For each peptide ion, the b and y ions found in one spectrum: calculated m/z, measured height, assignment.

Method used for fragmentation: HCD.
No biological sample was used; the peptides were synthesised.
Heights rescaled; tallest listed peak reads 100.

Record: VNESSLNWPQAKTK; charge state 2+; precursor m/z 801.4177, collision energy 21
147.11, 10 (y1)
214.12, 21 (b2)
248.16, 36 (y2)
343.16, 8 (b3)
447.29, 11 (y4)
630.34, 28 (y11^2)
672.40, 100 (y6)
694.86, 35 (y12^2)
751.88, 42 (y13^2)
858.48, 33 (y7)
930.43, 32 (b8)
972.53, 42 (y8)
1085.61, 23 (y9)
1172.64, 26 (y10)
1259.67, 23 (y11)

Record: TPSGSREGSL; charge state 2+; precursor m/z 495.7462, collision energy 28
132.10, 3 (y1)
199.11, 18 (b2)
219.13, 2 (y2)
286.14, 2 (b3)
396.70, 7 (y8^2)
430.19, 2 (b5)
445.22, 100 (y9^2)
648.33, 4 (y6)
705.35, 21 (y7)
792.38, 60 (y8)
859.39, 2 (b9)
889.44, 9 (y9)

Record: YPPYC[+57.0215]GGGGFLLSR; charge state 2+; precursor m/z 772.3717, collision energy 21
175.12, 2 (y1)
261.12, 36 (b2)
262.15, 2 (y2)
358.18, 3 (b3)
375.24, 2 (y3)
488.32, 1 (y4)
521.24, 5 (b4)
642.31, 57 (y12^2)
681.27, 6 (b5)
690.84, 100 (y13^2)
738.29, 1 (b6)
749.43, 2 (y7)
806.45, 3 (y8)
863.47, 10 (y9)
1023.50, 10 (y10)
1186.57, 4 (y11)
1282.59, 2 (b12)
1283.62, 55 (y12)